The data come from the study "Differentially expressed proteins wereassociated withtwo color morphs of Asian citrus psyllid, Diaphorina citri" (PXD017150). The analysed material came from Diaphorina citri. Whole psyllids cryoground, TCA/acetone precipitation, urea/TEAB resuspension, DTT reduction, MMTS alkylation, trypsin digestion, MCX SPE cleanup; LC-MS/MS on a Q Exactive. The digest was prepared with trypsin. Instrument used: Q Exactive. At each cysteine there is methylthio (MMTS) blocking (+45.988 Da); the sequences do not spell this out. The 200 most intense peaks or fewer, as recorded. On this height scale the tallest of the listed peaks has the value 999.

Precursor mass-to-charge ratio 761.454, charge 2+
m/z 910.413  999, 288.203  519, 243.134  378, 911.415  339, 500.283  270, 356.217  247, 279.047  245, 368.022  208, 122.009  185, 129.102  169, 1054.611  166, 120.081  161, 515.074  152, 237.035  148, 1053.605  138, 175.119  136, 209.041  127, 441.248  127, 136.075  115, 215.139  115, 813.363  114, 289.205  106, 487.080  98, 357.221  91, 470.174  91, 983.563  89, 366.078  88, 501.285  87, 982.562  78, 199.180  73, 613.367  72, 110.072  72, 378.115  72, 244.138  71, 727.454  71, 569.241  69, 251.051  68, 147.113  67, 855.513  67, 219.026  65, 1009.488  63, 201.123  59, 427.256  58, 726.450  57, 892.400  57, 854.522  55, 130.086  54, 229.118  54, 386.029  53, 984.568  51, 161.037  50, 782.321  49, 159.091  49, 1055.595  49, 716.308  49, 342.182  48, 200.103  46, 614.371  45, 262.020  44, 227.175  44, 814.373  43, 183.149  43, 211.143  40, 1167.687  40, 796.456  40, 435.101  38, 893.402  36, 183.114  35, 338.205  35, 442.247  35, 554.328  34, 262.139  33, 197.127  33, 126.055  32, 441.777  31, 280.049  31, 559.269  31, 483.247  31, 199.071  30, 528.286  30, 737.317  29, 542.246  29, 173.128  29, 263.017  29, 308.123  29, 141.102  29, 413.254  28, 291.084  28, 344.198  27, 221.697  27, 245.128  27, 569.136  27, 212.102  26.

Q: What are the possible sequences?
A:
  LELIAQQIIPDIR | 99%

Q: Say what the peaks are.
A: 175.119 y_1 | 215.139 a_2 | 243.134 b_2 | 244.138 b_2 13C | 288.203 y_2 | 289.205 y_2 13C | 338.205 b_3-H2O | 356.217 b_3 | 357.221 b_3 13C | 427.256 int ELIA | 441.248 int IAQQ | 442.247 int IAQQ 13C | 500.283 y_4 | 501.285 y_4 13C | 613.367 y_5 | 614.371 y_5 13C | 726.450 y_6 | 796.456 b_7 | 982.562 y_8 | 983.563 y_8 13C | 984.568 y_8 13C2 | 1053.605 y_9 | 1054.611 y_9 13C

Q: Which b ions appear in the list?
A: b2, b3 and b7.

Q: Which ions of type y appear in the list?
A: y1, y2, y4, y5, y6, y8 and y9.

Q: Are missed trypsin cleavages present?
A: Missed cleavages: none.

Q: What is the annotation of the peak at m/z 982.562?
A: m/z 982.562 corresponds to y_8, i.e. the last 8 residues (QQIIPDIR), charge 1+.